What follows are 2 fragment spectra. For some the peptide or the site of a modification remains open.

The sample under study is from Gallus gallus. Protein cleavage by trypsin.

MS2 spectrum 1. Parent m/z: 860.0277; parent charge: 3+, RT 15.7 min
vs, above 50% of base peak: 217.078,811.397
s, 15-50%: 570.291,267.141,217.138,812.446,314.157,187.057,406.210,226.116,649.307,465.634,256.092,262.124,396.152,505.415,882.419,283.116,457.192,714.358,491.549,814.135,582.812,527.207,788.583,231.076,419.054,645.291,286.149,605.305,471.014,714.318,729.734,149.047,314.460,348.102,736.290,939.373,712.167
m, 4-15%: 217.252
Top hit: TGTC[+71.0371]NFDEYFSEGC[+71.0371]APGSPPNSR
Estimated confidence: weak
Could also be: -
Fragment ions: [(570.291, "y5"), (714.358, "y7"), (811.397, "y8"), (406.210, "y8^2"), (882.419, "y9"), (939.373, "b8"), (226.116, "internal APG"), (527.207, "internal EYFS")]

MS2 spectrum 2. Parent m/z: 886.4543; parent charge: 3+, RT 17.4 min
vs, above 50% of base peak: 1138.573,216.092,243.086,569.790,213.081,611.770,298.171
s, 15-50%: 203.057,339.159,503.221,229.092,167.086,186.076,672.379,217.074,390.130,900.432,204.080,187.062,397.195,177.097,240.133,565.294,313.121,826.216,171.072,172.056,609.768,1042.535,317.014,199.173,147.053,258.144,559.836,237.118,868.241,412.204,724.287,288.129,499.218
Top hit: TKTETITGFQIDAIPAASGQNPIQR
Estimated confidence: weak
Could also be: -
Fragment ions: [(1138.573, "y11"), (569.790, "y11^2")]